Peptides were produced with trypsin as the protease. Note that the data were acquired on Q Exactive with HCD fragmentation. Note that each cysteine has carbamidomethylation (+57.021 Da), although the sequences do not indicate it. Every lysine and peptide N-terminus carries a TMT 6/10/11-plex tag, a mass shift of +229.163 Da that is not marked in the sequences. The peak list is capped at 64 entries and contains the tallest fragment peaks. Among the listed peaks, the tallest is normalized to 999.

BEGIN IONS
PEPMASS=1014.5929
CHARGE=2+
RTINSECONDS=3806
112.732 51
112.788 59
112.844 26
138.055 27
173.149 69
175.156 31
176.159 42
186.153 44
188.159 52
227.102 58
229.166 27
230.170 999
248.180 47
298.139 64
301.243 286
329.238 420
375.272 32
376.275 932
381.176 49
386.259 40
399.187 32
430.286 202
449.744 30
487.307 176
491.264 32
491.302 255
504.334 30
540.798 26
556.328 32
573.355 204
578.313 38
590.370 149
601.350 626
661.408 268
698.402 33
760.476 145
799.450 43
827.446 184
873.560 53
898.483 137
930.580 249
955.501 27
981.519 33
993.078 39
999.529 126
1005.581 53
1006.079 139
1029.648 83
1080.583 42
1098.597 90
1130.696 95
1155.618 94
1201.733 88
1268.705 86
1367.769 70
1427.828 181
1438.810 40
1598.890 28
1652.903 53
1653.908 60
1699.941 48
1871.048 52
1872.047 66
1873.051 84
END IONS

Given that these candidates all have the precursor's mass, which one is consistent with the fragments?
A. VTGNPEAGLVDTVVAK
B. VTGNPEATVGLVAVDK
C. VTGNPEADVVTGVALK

Option B: VTGNPEATVGLVAVDK. For the b and y ions, the match counts are 15 for A, 27 for B and 14 for C.

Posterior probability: 99%
Fragment ions:
m/z 230.170: intact tag
m/z 376.275: y1
m/z 601.350: b4
m/z 329.238: b1
m/z 301.243: a1
m/z 661.408: y4
m/z 491.302: y2
m/z 930.580: y7
m/z 573.355: a4
m/z 430.286: b2
m/z 827.446: b6
m/z 1427.828: y12
m/z 487.307: b3
m/z 590.370: y3
m/z 760.476: y5
m/z 1006.079: precursor-NH3²⁺
m/z 898.483: b7
m/z 999.529: b8
m/z 1130.696: y9
m/z 1155.618: b10
m/z 1098.597: b9
m/z 1201.733: y10
m/z 1268.705: b11
m/z 1029.648: y8
m/z 1367.769: b12
m/z 298.139: int PEA
m/z 1653.908: b15 13C
m/z 227.102: int PE
m/z 1652.903: b15
m/z 873.560: y6
m/z 1005.581: precursor-H2O²⁺
m/z 1699.941: y15
m/z 799.450: a6
m/z 1080.583: b9-H2O
m/z 1438.810: b13
m/z 981.519: b8-H2O
m/z 698.402: b5
m/z 399.187: int PEAT
m/z 1598.890: y14